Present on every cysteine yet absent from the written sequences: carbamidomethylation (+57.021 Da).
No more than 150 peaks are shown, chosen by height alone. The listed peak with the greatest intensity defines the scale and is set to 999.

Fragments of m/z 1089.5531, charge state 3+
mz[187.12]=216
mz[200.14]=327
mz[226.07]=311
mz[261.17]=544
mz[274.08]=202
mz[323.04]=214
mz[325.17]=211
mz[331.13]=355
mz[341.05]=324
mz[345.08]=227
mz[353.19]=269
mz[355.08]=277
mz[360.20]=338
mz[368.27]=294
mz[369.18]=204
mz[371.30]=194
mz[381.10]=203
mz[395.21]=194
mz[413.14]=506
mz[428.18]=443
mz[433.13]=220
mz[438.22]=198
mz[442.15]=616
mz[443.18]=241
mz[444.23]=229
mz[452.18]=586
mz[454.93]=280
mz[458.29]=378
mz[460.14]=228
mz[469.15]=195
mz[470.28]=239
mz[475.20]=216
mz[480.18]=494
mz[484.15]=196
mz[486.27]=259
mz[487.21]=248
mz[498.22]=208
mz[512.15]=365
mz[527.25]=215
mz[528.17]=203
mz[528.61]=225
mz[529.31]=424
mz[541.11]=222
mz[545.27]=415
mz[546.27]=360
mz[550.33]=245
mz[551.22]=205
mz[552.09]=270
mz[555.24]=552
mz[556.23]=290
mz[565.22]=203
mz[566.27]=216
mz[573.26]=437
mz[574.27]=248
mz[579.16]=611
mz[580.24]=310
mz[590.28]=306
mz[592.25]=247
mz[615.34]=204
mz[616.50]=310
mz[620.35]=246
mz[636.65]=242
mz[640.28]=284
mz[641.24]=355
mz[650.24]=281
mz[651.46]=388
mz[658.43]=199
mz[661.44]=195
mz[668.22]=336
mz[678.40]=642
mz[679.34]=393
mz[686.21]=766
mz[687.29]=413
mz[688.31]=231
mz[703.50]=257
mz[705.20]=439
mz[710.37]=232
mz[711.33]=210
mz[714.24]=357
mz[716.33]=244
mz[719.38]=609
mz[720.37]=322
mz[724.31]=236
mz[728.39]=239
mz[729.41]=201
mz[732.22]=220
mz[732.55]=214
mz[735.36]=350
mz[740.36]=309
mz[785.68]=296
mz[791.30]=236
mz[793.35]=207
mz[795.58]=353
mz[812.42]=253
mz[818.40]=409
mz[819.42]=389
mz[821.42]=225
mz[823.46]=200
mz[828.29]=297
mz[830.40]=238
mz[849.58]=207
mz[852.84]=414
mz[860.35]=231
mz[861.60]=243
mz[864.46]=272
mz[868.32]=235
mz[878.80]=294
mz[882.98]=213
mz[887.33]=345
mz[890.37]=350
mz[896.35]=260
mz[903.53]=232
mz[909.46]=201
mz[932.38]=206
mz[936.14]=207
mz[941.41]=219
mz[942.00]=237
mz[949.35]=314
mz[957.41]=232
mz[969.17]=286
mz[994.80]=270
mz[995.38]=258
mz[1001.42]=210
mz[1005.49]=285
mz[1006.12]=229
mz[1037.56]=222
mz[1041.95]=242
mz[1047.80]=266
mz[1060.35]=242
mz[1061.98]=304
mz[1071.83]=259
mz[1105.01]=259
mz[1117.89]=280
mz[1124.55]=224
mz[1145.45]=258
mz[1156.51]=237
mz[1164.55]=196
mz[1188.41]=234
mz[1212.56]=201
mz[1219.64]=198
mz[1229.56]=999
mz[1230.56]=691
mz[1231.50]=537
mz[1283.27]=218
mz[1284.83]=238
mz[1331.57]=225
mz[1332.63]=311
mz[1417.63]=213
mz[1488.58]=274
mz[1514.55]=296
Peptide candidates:
- ISEGWLPEGPVVVGLTSGASTPDQAVEDTINK (90%)
Modified residues: none; Molecular formula: C143H228N36O51; Calculated monoisotopic mass: 3265.6354 Da; Mass error: +0.6 ppm; Bond coverage: 12 of 31; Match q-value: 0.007; Protein: 4-hydroxy-3-methylbut-2-enyl diphosphate reductase (ispH, Q10WA8); Residues whose order the peaks leave open: I1-W5, P7-S17, P22-A25, T29-I30, N31-K32
Annotated peaks: 261.17 y2, 360.20 y6++, 475.20 y4, 555.24 b5-H2O, 573.26 b5, 590.28 y5, 686.21 b6, 687.29 b6 13C, 719.38 y6, 720.37 y6 13C, 818.40 y7, 861.60 b17++, 890.37 b18++, 941.41 a9, 969.17 b20++, 1212.56 y11-NH3, 1229.56 y11, 1230.56 y11 13C, 1417.63 y13, 1488.58 y14

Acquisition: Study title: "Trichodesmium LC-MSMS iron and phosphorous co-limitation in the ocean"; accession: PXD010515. Sample origin: Trichodesmium erythraeum IMS101. The sample: strain: IMS101. Proteins were digested with trypsin. Data acquired on Orbitrap Fusion. The fragment scans are low resolution (about ±0.5 m/z).